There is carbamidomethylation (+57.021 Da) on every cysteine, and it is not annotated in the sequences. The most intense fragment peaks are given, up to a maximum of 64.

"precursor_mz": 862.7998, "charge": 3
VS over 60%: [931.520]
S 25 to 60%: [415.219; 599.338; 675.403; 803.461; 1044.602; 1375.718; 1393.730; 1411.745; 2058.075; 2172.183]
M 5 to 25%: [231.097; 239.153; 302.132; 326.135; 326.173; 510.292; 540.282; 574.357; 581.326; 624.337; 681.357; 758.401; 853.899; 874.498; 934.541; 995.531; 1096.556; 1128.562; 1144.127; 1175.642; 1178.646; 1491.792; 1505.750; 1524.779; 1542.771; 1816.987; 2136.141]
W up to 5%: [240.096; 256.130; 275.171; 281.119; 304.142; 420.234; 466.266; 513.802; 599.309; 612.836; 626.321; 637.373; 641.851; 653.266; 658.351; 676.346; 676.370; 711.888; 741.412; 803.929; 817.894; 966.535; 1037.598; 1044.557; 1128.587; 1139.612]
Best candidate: TEAIIAGNPLDKSTMIGAQTSLVQK (confident)
Modifications: none | Elemental formula: C111H192N30O38S | Mass error: +1.6 ppm | Intensity explained: 65% | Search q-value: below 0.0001 | Protein match: Aldehyde dehydrogenase (SAMN05444388_11013, A0A1M5SI97) | Location: 320-344 | Residues the ladder does not order: T1-E2, I5-A6, G7-N8, P9-L10, D11-T14, S21-V23, Q24-K25
Peak identities:
- b2, 231.10
- y2, 275.17
- b3, 302.13
- PLD internal, 326.17
- b4, 415.22
- y9^2, 466.27
- b5-H2O, 510.29
- y10-H2O^2, 513.80
- y5, 574.36
- b6-H2O, 581.33
- b6, 599.34
- y6, 675.40
- y7, 803.46
- y15^2, 803.93
- y8, 874.50
- y9, 931.52
- y10, 1044.60
- y11, 1175.64
- y23^2, 1178.65
- b14-H2O, 1393.73
- b14, 1411.75
- b15-H2O, 1524.78
- b15, 1542.77
- y17, 1816.99
- y21, 2172.18

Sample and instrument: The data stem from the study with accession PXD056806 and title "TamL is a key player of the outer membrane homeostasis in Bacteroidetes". In terms of species, the sample is from Flavobacterium johnsoniae. Experimental condition: medium: CYE medium. The peptides come from proteins digested with trypsin. Mass spectrometer used: timsTOF Pro.